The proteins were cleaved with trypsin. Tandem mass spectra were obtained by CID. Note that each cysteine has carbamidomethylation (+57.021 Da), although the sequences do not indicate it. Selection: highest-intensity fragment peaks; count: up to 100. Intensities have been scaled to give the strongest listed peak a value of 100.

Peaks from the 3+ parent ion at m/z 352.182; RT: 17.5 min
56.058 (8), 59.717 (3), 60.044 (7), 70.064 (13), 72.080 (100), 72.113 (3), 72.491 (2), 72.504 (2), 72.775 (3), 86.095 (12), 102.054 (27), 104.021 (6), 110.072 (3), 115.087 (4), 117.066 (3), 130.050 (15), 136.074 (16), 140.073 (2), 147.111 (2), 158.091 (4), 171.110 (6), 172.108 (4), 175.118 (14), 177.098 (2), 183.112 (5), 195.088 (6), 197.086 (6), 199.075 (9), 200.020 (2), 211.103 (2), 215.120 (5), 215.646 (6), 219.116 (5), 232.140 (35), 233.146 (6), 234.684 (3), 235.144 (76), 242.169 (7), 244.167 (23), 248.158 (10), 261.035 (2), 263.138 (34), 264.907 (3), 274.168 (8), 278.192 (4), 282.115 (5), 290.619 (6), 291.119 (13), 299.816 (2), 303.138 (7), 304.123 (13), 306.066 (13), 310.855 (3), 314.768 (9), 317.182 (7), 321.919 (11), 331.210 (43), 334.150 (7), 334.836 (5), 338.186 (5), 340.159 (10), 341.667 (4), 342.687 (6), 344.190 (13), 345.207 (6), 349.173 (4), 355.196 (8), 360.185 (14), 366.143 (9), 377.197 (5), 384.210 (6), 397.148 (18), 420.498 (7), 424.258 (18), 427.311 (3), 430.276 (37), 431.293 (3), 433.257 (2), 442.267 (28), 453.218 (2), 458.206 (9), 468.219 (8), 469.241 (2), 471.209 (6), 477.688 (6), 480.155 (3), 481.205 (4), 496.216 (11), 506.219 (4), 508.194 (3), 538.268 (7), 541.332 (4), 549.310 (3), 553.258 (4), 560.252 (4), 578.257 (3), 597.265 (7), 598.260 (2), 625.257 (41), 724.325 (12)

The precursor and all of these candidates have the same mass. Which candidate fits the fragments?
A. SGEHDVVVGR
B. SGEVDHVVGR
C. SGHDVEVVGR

Selected: C, SGHDVEVVGR. Matching b and y ions: 7 for A, 7 for B and 11 for C.

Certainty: very high
Annotation:
| m/z | ion |
|---|---|
| 72.080 | imm(V) |
| 331.210 | y3 |
| 625.257 | b6 |
| 430.276 | y4 |
| 232.140 | y2 |
| 102.054 | imm(E) |
| 397.148 | b4 |
| 175.118 | y1 |
| 304.123 | b6-H2O++ |
| 724.325 | b7 |
| 496.216 | b5 |
| 199.075 | b4++ |
| 468.219 | a5 |
| 60.044 | a1 |
| 597.265 | a6 |
| 215.646 | y4++ |
| 233.146 | y2 isotope |
| 282.115 | b3 |
| 481.205 | int(HDVE) |
| 158.091 | y1-NH3 |
| 110.072 | imm(H) |
| 117.066 | a2 |